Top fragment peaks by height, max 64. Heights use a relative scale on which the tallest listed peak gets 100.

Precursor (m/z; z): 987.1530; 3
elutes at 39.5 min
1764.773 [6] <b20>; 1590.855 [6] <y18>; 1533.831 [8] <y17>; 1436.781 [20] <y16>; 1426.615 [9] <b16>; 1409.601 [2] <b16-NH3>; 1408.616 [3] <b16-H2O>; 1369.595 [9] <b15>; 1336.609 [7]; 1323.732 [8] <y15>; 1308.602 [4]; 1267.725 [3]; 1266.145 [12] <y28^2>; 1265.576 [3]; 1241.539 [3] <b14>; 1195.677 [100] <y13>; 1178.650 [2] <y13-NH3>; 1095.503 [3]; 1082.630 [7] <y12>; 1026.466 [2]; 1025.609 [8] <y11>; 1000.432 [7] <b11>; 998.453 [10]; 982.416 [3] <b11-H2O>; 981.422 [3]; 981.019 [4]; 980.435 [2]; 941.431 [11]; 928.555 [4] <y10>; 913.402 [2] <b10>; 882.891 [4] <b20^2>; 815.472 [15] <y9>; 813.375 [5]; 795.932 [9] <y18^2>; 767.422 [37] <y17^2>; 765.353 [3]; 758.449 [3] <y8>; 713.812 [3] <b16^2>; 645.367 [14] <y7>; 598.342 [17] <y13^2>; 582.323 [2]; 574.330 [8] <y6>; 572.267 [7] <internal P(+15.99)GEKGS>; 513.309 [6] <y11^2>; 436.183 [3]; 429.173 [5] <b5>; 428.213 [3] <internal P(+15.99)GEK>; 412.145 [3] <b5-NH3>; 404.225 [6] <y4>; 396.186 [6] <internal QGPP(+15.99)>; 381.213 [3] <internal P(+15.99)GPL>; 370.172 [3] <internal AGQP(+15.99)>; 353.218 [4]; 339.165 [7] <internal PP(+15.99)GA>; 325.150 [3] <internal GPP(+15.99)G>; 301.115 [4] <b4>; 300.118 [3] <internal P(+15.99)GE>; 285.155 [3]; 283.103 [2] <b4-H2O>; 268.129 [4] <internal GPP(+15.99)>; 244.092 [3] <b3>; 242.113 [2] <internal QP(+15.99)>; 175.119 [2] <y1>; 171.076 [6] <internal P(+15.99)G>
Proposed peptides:
1) GDAGQP(+15.99)GEKGSP(+15.99)GAQGPP(+15.99)GAP(+15.99)GPLGIAGITGAR | likely, 70%
Neutral mass: 2958.437 Da

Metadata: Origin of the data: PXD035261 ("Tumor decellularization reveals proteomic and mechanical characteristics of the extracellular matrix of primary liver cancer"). The material is from Homo sapiens. Enzyme: trypsin. Mass spectrometer: Orbitrap Fusion Lumos. Fragmentation method: HCD.